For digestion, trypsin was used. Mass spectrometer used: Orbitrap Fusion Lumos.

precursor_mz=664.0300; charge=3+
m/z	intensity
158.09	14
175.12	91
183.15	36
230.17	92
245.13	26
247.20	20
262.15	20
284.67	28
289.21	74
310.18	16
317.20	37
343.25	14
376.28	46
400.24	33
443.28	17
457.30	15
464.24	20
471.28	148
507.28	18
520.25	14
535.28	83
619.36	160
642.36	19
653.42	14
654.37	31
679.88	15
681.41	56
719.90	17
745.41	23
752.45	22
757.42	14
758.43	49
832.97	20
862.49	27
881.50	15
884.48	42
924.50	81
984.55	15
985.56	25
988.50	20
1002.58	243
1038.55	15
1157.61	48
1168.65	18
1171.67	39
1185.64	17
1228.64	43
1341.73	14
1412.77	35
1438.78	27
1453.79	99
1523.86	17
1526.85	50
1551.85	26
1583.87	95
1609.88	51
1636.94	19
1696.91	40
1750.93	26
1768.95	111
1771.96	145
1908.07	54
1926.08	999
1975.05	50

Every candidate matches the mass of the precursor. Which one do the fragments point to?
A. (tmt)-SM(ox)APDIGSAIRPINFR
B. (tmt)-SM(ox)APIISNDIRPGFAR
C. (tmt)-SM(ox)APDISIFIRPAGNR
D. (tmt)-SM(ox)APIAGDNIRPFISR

D, sequence (tmt)-SM(ox)APIAGDNIRPFISR. Ion matches (b and y): 6 for A, 7 for B, 6 for C and 12 for D.

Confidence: confident
Labelled peaks: 1002.58 (y(8)); 619.36 (y(5)); 471.28 (b(3)-CH4SO); 230.17 (cleaved tag); 175.12 (y(1)); 535.28 (b(3)); 924.50 (b(8)-CH4SO); 289.21 (a(1)); 681.41 (b(5)-CH4SO); 1609.88 (y(15)-CH4SO); 1526.85 (y(14)); 758.43 (y(6)-NH3); 1157.61 (y(10)-NH3); 1228.64 (y(11)-NH3); 317.20 (b(1)); 400.24 (b(2)-CH4SO); 1438.78 (y(13)-NH3); 245.13 (y(2)-NH3); 1551.85 (b(13)-CH4SO); 985.56 (y(8)-NH3); 745.41 (b(5)); 752.45 (b(6)-CH4SO); 262.15 (y(2)); 464.24 (b(2)); 988.50 (b(8)); 507.28 (a(3)); 719.90 (y(13)-NH3++); 310.18 (y(5)++); 1038.55 (b(9)-CH4SO); 679.88 (y(12)++); 1341.73 (y(12)-NH3); 158.09 (y(1)-NH3)